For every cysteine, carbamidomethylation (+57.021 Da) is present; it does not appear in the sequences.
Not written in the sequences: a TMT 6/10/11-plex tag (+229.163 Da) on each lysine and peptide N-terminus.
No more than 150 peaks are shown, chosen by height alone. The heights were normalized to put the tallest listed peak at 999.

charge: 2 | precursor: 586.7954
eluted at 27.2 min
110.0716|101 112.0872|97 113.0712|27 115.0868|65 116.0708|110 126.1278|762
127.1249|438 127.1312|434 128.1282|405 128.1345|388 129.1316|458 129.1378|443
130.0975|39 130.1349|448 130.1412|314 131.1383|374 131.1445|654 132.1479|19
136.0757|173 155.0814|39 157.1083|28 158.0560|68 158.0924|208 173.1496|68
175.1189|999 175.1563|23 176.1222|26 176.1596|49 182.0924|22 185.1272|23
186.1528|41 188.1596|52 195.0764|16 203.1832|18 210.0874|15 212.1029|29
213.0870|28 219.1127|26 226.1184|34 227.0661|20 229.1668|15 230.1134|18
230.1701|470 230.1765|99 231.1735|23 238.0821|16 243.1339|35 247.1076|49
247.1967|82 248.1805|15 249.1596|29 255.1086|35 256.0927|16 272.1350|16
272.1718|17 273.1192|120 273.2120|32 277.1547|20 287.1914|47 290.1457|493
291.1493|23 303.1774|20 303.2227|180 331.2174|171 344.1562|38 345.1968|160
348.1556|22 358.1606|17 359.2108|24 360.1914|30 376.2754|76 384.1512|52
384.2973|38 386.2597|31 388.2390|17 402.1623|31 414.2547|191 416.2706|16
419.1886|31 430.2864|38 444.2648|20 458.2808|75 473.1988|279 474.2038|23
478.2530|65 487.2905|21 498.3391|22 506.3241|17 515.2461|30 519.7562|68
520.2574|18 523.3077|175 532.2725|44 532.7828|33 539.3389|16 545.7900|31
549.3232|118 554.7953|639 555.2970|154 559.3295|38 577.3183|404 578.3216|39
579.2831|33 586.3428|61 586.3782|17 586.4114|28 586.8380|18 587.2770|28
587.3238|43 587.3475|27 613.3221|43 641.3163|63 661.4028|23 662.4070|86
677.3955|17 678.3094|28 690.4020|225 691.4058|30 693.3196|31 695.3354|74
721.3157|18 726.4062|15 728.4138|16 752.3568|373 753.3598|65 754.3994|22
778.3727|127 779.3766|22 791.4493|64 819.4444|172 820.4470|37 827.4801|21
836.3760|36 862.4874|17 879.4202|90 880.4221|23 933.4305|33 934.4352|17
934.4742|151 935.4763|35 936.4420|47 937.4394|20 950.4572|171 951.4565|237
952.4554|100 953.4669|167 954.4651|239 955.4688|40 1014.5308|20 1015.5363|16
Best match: TM(+15.99)YLEDR
How sure: very strong, 99%
Elemental formula: C47[13C]4H82N11[15N]O17S
Explained intensity: 68%
Cleavages seen: 6 of 6
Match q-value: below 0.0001
Precursor neutral mass: 1171.576 Da
Matched peaks: 112.0872 -> imm(R-NH3), 126.1278 -> reporter ion, 127.1249 -> reporter ion, 127.1312 -> reporter ion, 128.1282 -> reporter ion, 128.1345 -> reporter ion, 129.1316 -> reporter ion, 129.1378 -> reporter ion, 130.1349 -> reporter ion, 130.1412 -> reporter ion, 131.1383 -> reporter ion, 131.1445 -> reporter ion, 132.1479 -> reporter ion isotope, 136.0757 -> imm(Y), 157.1083 -> y1-H2O, 158.0924 -> y1-NH3, 175.1189 -> y1, 176.1222 -> y1 isotope, 230.1701 -> cleaved tag, 231.1735 -> cleaved tag isotope, 272.1350 -> y2-H2O, 273.1192 -> y2-NH3, 290.1457 -> y2, 291.1493 -> y2 isotope, 303.2227 -> a1, 331.2174 -> b1, 358.1606 -> int(LED), 402.1623 -> y3-NH3, 414.2547 -> b2-CH4SO, 419.1886 -> y3, 478.2530 -> b2, 515.2461 -> y4-NH3, 532.2725 -> y4, 554.7953 -> precursor-CH4SO²⁺, 555.2970 -> precursor-CH4SO²⁺ isotope, 577.3183 -> b3-CH4SO, 578.3216 -> b3-CH4SO isotope, 613.3221 -> a3, 641.3163 -> b3, 678.3094 -> y5-NH3, 690.4020 -> b4-CH4SO, 691.4058 -> b4-CH4SO isotope, 695.3354 -> y5, 726.4062 -> a4, 754.3994 -> b4, 778.3727 -> y6-CH4SO, 779.3766 -> y6-CH4SO isotope, 819.4444 -> b5-CH4SO, 820.4470 -> b5-CH4SO isotope, 934.4742 -> b6-CH4SO, 935.4763 -> b6-CH4SO isotope

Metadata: The biological material was derived from Homo sapiens. Sample details: run type: fraction series; material: cells; fraction: 2. Enzyme used for proteolysis: trypsin. Measured on Q Exactive HF (HCD).